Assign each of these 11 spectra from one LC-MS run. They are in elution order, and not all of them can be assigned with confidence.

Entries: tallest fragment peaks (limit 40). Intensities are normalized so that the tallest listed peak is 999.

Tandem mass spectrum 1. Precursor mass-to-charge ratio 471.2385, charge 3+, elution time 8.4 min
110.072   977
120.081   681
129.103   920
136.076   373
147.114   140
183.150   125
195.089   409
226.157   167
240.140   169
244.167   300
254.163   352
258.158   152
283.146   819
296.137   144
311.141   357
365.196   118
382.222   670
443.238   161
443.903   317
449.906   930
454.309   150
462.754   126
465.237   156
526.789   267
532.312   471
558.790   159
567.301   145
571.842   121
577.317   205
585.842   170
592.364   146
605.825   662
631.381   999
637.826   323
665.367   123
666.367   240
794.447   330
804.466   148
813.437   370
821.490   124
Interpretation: HGTPM(ox)PIRAEMR (tentative, 50%) or HGTPMPIRAEM(ox)R (tentative, 40%)
Matched peaks, assuming the first:
m/z 110.072: immonium H
m/z 449.906: precursor-CH4SO^3
m/z 605.825: y11-CH4SO^2
m/z 195.089: b2
m/z 637.826: y11^2
m/z 526.789: y9-CH4SO^2
m/z 558.790: y9^2
m/z 465.237: precursor-H2O^3
m/z 296.137: b3

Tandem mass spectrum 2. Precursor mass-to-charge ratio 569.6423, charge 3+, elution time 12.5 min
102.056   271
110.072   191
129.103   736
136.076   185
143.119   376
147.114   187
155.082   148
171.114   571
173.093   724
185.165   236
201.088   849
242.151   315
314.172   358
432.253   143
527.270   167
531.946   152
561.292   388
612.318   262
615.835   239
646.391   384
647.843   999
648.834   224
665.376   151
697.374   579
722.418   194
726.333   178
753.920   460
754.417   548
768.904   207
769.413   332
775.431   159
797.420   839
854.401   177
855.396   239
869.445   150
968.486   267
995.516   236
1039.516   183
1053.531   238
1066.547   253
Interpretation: LGGEGKVAGYETIERK (firm, 99%)
Matched peaks:
m/z 797.420: y15^2
m/z 129.103: y1-H2O
m/z 171.114: b2
m/z 646.391: y5
m/z 143.119: a2
m/z 769.413: b9
m/z 102.056: immonium E
m/z 1066.547: y9
m/z 995.516: y8
m/z 768.904: y14^2
m/z 147.114: y1
m/z 136.076: immonium Y
m/z 775.431: y6
m/z 531.946: y15^3
m/z 432.253: y3

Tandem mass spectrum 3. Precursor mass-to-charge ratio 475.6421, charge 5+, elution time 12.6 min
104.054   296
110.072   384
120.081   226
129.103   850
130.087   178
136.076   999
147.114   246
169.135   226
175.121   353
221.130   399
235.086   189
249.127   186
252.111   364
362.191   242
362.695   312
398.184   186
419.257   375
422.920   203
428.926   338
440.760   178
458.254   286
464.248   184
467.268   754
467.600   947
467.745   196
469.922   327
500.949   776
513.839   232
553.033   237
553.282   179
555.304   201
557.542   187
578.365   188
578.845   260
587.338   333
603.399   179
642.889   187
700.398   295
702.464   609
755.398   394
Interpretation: MQHEANYTDEELAKRNLRR (good, 90%)
Matched peaks:
m/z 136.076: immonium Y
m/z 467.600: y11^3 M+1
m/z 500.949: y12^3
m/z 467.268: y11^3
m/z 110.072: immonium H
m/z 175.121: y1
m/z 428.926: y10^3
m/z 104.054: immonium M
m/z 700.398: y11^2
m/z 513.839: y8^2
m/z 555.304: y13^3
m/z 578.365: y9^2
m/z 642.889: y10^2

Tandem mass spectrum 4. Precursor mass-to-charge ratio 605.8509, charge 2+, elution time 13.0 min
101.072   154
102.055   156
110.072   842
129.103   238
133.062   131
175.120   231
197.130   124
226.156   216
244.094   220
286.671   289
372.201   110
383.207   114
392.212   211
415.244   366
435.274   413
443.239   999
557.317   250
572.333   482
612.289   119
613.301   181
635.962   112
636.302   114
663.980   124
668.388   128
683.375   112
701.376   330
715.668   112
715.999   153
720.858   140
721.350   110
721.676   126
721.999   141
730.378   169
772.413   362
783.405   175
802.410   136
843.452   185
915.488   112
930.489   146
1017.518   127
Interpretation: VPVITTGAGNPGK (good, 90%)
Matched peaks:
m/z 129.103: y1-H2O
m/z 802.410: y9
m/z 668.388: b7
m/z 197.130: b2
m/z 915.488: y10
Probable second peptide in the scan: RAGSAPKDQAQDQETHGGATSSAAEHFLR/5 at m/z 605.50, with y1 175.120, b4 372.201, y3 435.274, b5 443.239, y4 572.333, y5 701.376, y6 772.413, b8 783.405, y7 843.452, y9 1017.518

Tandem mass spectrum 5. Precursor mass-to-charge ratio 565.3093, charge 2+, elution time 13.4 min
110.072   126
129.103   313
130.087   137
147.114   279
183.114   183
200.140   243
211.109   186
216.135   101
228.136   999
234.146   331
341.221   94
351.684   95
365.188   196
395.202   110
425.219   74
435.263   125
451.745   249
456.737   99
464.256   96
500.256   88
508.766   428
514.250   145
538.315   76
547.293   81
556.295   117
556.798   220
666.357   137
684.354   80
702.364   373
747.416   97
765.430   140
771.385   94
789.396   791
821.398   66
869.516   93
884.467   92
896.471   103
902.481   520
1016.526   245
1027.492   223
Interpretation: LNLSHTVMSK (firm, 99%)
Matched peaks:
m/z 228.136: b2
m/z 789.396: y7
m/z 902.481: y8
m/z 508.766: y9^2
m/z 702.364: y6
m/z 234.146: y2
m/z 129.103: y1-H2O
m/z 147.114: y1
m/z 451.745: y8^2
m/z 1016.526: y9
m/z 200.140: a2
m/z 556.798: precursor-NH3^2
m/z 365.188: y3
m/z 211.109: b2-NH3
m/z 765.430: b7
m/z 130.087: y1-NH3
m/z 666.357: b6
m/z 110.072: immonium H
m/z 395.202: y7^2
m/z 896.471: b8
m/z 216.135: y2-H2O
m/z 747.416: b7-H2O
m/z 464.256: y4
m/z 351.684: y6^2
m/z 771.385: y7-H2O
m/z 341.221: b3
m/z 884.467: y8-H2O
m/z 500.256: y9-NH3^2
m/z 684.354: y6-H2O
m/z 425.219: internal-SHTV

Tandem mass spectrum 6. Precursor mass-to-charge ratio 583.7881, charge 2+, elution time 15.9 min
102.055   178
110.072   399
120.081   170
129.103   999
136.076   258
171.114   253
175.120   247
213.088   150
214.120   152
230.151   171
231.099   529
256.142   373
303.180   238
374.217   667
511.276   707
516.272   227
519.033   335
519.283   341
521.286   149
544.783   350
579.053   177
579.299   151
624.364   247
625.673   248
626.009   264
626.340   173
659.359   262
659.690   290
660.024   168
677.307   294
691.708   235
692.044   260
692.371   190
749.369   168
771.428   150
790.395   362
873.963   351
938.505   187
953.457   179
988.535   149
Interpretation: AAAYLQDQMR (good, 90%)
Matched peaks:
m/z 790.395: y6
m/z 677.307: y5
m/z 136.076: immonium Y
m/z 175.120: y1
m/z 953.457: y7
m/z 214.120: b3

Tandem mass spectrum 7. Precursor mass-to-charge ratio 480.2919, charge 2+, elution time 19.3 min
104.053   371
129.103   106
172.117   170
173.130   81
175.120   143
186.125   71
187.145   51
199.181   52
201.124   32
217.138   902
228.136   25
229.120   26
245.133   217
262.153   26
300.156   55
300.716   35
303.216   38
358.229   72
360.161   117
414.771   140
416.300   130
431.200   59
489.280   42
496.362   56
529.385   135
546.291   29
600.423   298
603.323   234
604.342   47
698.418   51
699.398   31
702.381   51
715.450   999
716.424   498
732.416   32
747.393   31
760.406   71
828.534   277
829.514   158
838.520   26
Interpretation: MLDAILKR (firm, 99%)
Matched peaks:
m/z 715.450: y6
m/z 217.138: a2
m/z 104.053: immonium M
m/z 600.423: y5
m/z 828.534: y7
m/z 245.133: b2
m/z 175.120: y1
m/z 414.771: y7^2
m/z 529.385: y4
m/z 416.300: y3
m/z 360.161: b3
m/z 358.229: y6^2
m/z 431.200: b4
m/z 300.156: internal-LDA
m/z 698.418: y6-NH3
m/z 303.216: y2
m/z 300.716: y5^2
m/z 201.124: internal-LD-CO
m/z 229.120: internal-LD

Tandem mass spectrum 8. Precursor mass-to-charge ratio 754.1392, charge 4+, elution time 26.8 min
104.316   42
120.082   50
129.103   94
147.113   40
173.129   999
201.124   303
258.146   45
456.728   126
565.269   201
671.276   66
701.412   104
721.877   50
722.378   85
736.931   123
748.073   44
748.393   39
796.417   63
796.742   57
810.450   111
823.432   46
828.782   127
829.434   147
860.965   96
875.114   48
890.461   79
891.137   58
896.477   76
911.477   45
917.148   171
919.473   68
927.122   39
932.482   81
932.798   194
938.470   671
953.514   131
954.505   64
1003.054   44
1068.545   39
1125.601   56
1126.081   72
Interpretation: SLGSANPHNMVNATM(ox)AGLTSLKRAEEVAK (firm, 99%)
Matched peaks:
m/z 173.129: a2
m/z 938.470: y27^3
m/z 201.124: b2
m/z 932.798: b27^3
m/z 953.514: y18^2
m/z 828.782: y23^3
m/z 736.931: y14^2
m/z 810.450: y15^2
m/z 701.412: y13^2
m/z 860.965: y16^2
m/z 129.103: y1-H2O
m/z 890.461: y25^3
m/z 896.477: y17^2
m/z 919.473: y26^3
m/z 796.417: y22^3
m/z 1125.601: y21^2
m/z 258.146: b3
m/z 1003.054: y19^2
m/z 147.113: y1
m/z 1068.545: y20^2

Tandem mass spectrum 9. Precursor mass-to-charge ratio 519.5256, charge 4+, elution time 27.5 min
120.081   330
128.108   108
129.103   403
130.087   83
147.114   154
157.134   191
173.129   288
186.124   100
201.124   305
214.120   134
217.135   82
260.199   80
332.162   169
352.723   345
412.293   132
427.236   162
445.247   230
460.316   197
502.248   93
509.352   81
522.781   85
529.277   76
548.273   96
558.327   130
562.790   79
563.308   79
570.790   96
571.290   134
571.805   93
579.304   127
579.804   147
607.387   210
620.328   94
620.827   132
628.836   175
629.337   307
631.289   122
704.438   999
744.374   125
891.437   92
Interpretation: ALKVPLNEDGFFLEAHM(ox)K (good, 90%)
Matched peaks:
m/z 129.103: y1-H2O
m/z 120.081: immonium F
m/z 157.134: a2
m/z 147.114: y1
m/z 412.293: b4
m/z 744.374: y6
m/z 631.289: y5
m/z 548.273: y9^2
m/z 502.248: y4
m/z 891.437: y7
m/z 130.087: y1-NH3
m/z 509.352: b5

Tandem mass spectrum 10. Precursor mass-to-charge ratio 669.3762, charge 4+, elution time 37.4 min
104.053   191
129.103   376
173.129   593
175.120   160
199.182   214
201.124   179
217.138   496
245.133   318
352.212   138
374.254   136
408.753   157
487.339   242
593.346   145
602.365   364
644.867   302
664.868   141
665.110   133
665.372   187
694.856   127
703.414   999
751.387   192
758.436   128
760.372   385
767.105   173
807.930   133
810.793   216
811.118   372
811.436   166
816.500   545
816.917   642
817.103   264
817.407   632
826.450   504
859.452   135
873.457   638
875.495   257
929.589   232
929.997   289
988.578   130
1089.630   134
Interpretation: MLMTKDDLTRDQALLLLTDLAKR (firm, 99%)
Matched peaks:
m/z 703.414: y6
m/z 816.917: b14^2
m/z 873.457: b15^2
m/z 816.500: y7
m/z 217.138: a2
m/z 760.372: b13^2
m/z 602.365: y5
m/z 245.133: b2
m/z 929.997: b16^2
m/z 487.339: y4
m/z 929.589: y8
m/z 810.793: y21^3
m/z 104.053: immonium M
m/z 767.105: y20^3
m/z 175.120: y1
m/z 408.753: y7^2
m/z 664.868: precursor-H2O^4
m/z 352.212: y6^2
m/z 374.254: y3

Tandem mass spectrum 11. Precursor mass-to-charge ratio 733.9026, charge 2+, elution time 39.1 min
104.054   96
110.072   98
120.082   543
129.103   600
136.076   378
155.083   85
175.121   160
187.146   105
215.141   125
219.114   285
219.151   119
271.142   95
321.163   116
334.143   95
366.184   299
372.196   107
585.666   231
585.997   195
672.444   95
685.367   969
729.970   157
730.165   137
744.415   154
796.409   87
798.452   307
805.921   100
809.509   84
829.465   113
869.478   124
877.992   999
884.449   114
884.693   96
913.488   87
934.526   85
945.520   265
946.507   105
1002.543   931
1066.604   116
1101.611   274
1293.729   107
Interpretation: FAFVGFLPAAAAER (firm, 99%)
Matched peaks:
m/z 685.367: y7
m/z 1002.543: y10
m/z 120.082: immonium F
m/z 798.452: y8
m/z 366.184: b3
m/z 219.114: b2
m/z 1101.611: y11
m/z 945.520: y9
m/z 175.121: y1
Probable second peptide in the scan: LTNGVEVTSYIPGIGHNLQEHSVVLVR/4 at m/z 733.65, with b2 215.141, y6 672.444, y7 809.509, y9 1066.604, y11 1293.729

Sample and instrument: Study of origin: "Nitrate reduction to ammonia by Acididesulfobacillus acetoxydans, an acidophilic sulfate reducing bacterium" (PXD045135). The sample was prepared from Acididesulfobacillus acetoxydans. Conditions of this sample: strain: DSM 29876; material: cells; medium: anoxic basal medium with glycerol and yeast extract; time: mid-exponential phase; treatment: sulfate as electron acceptor (20 mM sulfate). The protease here was trypsin. Acquired on Orbitrap Exploris 480 with HCD.